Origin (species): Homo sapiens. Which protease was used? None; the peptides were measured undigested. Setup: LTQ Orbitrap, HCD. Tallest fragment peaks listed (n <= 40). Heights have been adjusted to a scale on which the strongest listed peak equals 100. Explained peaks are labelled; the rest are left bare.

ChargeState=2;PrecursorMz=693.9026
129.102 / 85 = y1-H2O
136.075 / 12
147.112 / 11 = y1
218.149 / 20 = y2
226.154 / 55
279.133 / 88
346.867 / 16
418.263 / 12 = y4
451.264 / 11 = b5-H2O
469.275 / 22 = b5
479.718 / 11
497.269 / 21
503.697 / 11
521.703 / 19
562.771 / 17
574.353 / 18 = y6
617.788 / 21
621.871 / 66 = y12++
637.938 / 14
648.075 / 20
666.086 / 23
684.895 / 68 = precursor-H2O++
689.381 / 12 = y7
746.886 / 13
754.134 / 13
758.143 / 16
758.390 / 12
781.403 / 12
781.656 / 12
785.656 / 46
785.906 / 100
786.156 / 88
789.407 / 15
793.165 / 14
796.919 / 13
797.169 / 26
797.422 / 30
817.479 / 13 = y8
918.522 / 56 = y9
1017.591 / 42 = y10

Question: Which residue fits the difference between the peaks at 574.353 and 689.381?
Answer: Spacing 115.028 -> aspartate (D), residue mass 115.027.

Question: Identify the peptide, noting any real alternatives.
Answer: GSPKVTKDGVTVAK (0.99)

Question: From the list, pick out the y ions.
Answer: y1, y2, y4, y6, y7, y8, y9, y10 and y12.

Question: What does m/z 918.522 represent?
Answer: The ion y9 accounts for m/z 918.522: the last 9 residues (TKDGVTVAK), charge 1+.

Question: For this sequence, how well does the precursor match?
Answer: Error +2.0 ppm vs. calculated m/z 693.9012.

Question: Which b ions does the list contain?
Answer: b5.